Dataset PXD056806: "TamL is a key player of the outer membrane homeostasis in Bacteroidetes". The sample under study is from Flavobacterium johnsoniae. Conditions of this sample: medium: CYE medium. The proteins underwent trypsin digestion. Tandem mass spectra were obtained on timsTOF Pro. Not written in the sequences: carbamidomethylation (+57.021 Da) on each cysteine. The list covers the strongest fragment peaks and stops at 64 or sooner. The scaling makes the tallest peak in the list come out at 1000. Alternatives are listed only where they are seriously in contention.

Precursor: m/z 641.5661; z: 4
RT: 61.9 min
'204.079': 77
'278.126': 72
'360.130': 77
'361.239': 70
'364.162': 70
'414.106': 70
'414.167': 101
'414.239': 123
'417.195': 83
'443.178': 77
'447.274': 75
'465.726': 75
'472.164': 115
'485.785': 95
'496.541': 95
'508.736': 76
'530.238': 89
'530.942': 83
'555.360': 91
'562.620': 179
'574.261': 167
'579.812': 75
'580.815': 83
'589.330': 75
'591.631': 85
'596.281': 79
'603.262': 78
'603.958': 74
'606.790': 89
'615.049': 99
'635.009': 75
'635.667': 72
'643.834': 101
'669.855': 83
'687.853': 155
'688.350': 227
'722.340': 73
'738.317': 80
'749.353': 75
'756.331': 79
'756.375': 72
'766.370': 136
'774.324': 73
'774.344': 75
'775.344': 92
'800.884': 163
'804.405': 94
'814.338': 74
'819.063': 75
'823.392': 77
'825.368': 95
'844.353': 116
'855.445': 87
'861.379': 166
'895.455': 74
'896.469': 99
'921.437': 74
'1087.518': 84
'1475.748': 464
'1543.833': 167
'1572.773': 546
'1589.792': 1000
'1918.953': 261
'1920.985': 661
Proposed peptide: ATLQCAESLNTTDFRDELHTIK
Posterior probability: 99%
Calculated monoisotopic mass: 2562.2384 Da | Intensity explained: 43% | Backbone bonds with an ion: 11 of 21 | Precursor neutral mass: 2562.235 Da | Order taken from the database: A1-Q4, T12-D13, F14-R15, D16-H19, T20-K22
Fragment assignments: {"y3": 361.239, "b4": 414.239, "b5": 574.261, "y9++": 579.812, "y11++": 687.853, "y11++ isotope": 688.350, "b7-H2O": 756.331, "b7": 774.344, "b8-NH3": 844.353, "y7": 855.445, "b8": 861.379, "y15++": 895.455, "y12": 1475.748, "y13-NH3": 1572.773, "y13": 1589.792, "y16": 1918.953}